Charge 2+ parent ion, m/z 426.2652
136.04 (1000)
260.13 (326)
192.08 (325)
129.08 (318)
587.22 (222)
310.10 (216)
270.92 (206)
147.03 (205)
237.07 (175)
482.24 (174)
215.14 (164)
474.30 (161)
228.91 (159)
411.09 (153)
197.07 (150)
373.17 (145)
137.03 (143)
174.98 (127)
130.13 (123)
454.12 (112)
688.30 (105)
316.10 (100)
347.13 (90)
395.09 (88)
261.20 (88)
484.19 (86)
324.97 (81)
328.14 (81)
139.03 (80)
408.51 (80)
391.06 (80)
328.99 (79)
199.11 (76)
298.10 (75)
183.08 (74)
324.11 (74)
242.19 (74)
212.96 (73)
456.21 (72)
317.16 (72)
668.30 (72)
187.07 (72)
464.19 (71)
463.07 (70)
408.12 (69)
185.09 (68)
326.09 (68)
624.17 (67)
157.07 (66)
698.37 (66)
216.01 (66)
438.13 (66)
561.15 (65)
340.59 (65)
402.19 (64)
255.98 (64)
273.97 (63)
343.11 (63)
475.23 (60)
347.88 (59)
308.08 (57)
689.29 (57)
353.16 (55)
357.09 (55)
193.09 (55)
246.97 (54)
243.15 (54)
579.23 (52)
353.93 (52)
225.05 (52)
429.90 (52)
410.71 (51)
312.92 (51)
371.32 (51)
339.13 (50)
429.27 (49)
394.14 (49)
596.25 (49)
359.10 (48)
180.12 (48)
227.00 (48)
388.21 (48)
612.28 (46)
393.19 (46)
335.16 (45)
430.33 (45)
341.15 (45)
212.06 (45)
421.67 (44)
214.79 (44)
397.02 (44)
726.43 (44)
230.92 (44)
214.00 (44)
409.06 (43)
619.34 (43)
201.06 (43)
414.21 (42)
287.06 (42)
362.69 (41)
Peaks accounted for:
147.03 y1 +K
260.13 y2 +L
373.17 y3 +L
474.30 y4 +T
587.22 y5 +I
688.30 y6 +T
129.08 y1-H2O
456.21 y4-H2O
237.07 a2
475.23 y4 isotope
689.29 y6 isotope
Leading candidate: YTITLLK (0.99)
Modifications: none; Calculated mass: 850.5164 Da; Intensity explained: 19%; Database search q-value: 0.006; Organism: Trichodesmium erythraeum; Precursor neutral mass: 850.516 Da; Residues the ladder does not order: none

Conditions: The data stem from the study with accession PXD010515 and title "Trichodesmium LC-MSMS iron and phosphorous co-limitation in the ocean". Sampled organism(s): Trichodesmium erythraeum IMS101. The sample: strain: IMS101. Digestion protease: trypsin. The instrument used was Orbitrap Fusion. Fragment m/z values are accurate only to about 0.5.